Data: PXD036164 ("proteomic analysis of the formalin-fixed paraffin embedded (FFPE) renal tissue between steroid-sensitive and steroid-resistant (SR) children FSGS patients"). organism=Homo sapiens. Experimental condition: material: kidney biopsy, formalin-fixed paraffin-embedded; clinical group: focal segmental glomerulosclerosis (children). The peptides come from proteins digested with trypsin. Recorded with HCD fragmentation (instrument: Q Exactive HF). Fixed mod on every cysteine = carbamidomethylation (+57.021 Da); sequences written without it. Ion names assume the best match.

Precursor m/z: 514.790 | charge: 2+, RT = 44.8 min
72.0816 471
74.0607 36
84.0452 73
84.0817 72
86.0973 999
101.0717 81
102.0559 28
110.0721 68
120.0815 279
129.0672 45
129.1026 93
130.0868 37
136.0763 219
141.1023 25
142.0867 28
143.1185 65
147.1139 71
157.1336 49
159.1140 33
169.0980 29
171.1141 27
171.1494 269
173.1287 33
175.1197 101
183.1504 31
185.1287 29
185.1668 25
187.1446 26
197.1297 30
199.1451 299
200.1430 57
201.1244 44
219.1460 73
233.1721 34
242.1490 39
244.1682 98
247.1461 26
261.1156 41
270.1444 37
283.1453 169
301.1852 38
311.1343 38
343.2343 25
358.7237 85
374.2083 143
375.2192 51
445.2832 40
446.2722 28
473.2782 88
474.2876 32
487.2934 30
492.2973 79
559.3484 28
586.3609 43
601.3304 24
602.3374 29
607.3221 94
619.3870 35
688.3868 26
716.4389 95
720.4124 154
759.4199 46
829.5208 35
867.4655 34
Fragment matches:
ion	m/z
y1 +K	147.1139
y5	559.3484
y6 +E	688.3868
y7 +A	759.4199
b1 +(+27.99)-L	142.0867
b2 +Q	270.1444
y1-H2O	129.1026
y1-NH3	130.0868
a2	242.1490
immonium E-H2O	84.0452
immonium K-NH3	84.0817
immonium L/I	86.0973
immonium Q	101.0717
immonium E	102.0559
Leading candidate: (+27.99)-LQAEIEGLK
Match confidence: weak
Close rivals: none
Precursor neutral mass: 1027.565 Da